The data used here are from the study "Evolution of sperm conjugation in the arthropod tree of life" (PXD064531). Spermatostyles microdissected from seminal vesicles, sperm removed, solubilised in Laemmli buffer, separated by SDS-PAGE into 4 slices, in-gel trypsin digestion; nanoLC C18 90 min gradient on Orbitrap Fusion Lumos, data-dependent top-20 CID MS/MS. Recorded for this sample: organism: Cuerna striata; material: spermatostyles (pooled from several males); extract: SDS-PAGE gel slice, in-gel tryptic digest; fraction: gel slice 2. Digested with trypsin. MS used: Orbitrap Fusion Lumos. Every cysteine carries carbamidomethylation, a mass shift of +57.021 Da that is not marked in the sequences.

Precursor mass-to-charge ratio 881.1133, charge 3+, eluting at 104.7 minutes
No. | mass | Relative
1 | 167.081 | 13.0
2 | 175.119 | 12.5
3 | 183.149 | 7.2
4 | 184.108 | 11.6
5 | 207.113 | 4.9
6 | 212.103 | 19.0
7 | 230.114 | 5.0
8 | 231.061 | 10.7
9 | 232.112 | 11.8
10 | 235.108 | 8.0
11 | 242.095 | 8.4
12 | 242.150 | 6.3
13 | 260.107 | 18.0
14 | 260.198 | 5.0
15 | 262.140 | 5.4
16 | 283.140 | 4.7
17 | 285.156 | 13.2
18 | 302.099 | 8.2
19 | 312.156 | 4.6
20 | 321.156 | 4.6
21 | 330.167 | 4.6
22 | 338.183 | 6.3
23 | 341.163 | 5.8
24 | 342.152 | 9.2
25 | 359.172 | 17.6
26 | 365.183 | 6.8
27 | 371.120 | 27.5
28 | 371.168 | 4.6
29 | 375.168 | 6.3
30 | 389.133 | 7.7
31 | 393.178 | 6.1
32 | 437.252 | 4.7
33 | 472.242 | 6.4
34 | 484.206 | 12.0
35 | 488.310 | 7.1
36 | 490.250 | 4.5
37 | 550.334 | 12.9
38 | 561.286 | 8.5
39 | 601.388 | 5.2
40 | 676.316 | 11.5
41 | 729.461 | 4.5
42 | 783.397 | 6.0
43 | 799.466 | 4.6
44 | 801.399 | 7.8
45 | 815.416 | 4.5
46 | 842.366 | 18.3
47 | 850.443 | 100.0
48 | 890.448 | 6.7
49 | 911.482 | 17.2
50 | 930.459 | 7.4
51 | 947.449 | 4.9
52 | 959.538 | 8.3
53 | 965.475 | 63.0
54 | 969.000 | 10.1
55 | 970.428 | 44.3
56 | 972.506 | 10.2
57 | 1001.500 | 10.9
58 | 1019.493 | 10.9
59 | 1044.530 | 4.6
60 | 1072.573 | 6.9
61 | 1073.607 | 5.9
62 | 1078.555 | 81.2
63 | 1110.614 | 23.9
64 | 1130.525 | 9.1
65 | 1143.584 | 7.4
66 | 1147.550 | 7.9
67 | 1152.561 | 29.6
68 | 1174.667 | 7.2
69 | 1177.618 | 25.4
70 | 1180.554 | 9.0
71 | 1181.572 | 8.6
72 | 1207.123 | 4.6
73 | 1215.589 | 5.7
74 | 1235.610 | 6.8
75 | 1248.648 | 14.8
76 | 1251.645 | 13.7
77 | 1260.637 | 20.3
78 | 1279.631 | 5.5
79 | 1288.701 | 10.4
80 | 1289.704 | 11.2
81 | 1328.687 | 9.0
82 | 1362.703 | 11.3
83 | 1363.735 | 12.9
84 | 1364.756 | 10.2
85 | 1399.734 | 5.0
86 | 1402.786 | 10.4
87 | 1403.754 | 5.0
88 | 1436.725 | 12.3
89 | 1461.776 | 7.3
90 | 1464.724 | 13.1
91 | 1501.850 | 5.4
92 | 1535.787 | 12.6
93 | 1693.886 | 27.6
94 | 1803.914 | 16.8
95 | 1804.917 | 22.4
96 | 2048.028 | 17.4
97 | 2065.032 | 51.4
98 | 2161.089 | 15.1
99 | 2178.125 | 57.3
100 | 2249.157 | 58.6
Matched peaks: {"y1 +R": 175.119, "y2 +Y": 338.183, "y3 +V": 437.252, "y4 +I": 550.334, "y7 +GNE": 850.443, "y8 +D": 965.475, "y9 +I": 1078.555, "y10 +V": 1177.618, "y11 +A": 1248.648, "y12 +N": 1362.703, "y13 +V": 1461.776, "y17(2+)": 969.000, "y18 +Q": 2065.032, "y19 +L": 2178.125, "y20 +A": 2249.157, "b3 +ASA": 230.114, "b4 +Y": 393.178, "b8": 842.366, "b9 +Q": 970.428, "b11 +PI": 1180.554, "b12 +V": 1279.631, "b14 +NA": 1464.724, "y2-NH3": 321.156, "y8-H2O": 947.449, "y18-NH3": 2048.028, "y19-NH3": 2161.089, "b3-H2O": 212.103, "b4-H2O": 375.168, "a4": 365.183, "a11": 1152.561, "a12": 1251.645, "a14": 1436.725, "int AY-CO": 207.113, "int AY": 235.108, "int LQ": 242.150, "int VNA": 285.156}
Suggested sequence: ASAYALQDQPIVNAVIDGNEIVYR with a sodium ion in place of a proton (+21.982 Da) (unlocalised) (90%)